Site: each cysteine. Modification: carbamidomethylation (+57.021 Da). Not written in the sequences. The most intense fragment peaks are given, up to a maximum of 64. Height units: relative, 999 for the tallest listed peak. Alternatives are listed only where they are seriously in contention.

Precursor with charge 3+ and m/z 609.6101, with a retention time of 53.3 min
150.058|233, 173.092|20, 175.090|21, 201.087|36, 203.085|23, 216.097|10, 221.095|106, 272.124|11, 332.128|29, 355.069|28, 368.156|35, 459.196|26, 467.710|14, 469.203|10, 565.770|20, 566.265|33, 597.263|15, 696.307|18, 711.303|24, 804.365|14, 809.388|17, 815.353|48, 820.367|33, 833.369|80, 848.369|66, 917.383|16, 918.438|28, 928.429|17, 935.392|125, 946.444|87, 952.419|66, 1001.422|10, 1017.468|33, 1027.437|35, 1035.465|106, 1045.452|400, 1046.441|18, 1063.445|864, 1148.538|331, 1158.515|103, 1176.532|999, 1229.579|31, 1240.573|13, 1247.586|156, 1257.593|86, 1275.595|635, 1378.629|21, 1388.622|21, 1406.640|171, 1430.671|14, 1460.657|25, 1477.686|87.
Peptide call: TEHTQNHSQIVMAEAM (prob. 99%)
PTMs: none
Monoisotopic mass: 1825.8087 Da
Error: -0.1 ppm
Share of listed intensity explained: 83%
Bond coverage: 13 of 15
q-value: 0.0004
Source protein: Cytosol aminopeptidase (g.23098, A0A1B6G7K8)
Location: 346-361
Observed mass: 1825.808 Da
Ion assignments:
| m/z | ion |
|---|---|
| 1176.532 | b10 |
| 1063.445 | b9 |
| 1275.595 | b11 |
| 1045.452 | b9-H2O |
| 1148.538 | a10 |
| 150.058 | y1 |
| 1406.640 | b12 |
| 935.392 | b8 |
| 221.095 | y2 |
| 1158.515 | b10-H2O |
| 1477.686 | b13 |
| 1257.593 | b11-H2O |
| 848.369 | b7 |
| 201.087 | int. AE |
| 368.156 | b3 |
| 820.367 | a7 |
| 332.128 | y3-H2O |
| 459.196 | b8-H2O^2+ |
| 1460.657 | b13-NH3 |
| 711.303 | b6 |
| 203.085 | y2-H2O |
| 1388.622 | b12-H2O |
| 173.092 | int. AE-CO |
| 1046.441 | b9-NH3 |
| 917.383 | b8-H2O |
| 597.263 | b5 |
| 272.124 | int. AEA |
| 216.097 | int. SQ |
| 469.203 | b4 |

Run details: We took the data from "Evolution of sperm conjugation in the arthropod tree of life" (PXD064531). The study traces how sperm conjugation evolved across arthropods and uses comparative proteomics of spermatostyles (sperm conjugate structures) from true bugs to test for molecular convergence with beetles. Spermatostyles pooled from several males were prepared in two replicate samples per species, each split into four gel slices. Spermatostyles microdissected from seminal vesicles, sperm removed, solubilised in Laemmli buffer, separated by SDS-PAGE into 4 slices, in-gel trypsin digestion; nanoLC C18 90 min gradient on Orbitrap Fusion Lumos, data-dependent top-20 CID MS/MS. Proteolysis was carried out with trypsin. Spectra from Orbitrap Fusion Lumos.